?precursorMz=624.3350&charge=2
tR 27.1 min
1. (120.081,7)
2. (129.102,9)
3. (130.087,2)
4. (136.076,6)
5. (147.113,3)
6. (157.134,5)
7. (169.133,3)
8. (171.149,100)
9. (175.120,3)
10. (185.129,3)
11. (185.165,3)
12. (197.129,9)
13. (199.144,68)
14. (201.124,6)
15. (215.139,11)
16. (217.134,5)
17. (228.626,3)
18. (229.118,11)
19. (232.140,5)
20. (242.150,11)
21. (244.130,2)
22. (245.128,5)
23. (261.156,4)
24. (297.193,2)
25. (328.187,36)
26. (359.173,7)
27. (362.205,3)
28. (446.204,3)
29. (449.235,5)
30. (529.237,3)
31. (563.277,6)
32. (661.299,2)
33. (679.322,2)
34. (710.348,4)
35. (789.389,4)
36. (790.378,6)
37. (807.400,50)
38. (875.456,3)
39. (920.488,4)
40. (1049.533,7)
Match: VVEIPFNSTNK 99%
PTMs: none | Error: -0.2 ppm | Share of listed intensity explained: 83% | Protein: Sodium/potassium-transporting ATPase subunit alpha-1 (ATP1A1, P09572) | Residues: 475-485 | Protein's organism: Gallus gallus | Order taken from the database: none
Fragment assignments:
* 171.149 = a2
* 199.144 = b2
* 807.400 = y7
* 328.187 = b3
* 229.118 = int VE
* 129.102 = y1-H2O
* 359.173 = int PFN
* 120.081 = imm(F)
* 1049.533 = y9
* 563.277 = y5
* 201.124 = int VE-CO
* 790.378 = y7-NH3
* 217.134 = int PF-CO
* 245.128 = int PF
* 449.235 = y4
* 920.488 = y8
* 261.156 = y2
* 710.348 = y6
* 789.389 = y7-H2O
* 147.113 = y1
* 362.205 = y3
* 446.204 = int PFNS
* 130.087 = y1-NH3
* 661.299 = int PFNSTN
* 244.130 = y2-NH3

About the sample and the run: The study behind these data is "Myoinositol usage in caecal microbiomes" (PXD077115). Sample: Gallus gallus. Experimental condition: material: enrichment culture cell pellet from caecal digesta; treatment: 13C-labelled myo-inositol, 1 mM; dose: 1 mM; time: 8 hour incubation; medium: anaerobic minimal medium, 39 °C. The protease used was trypsin. The instrument was Q Exactive HF, and the fragmentation method was HCD.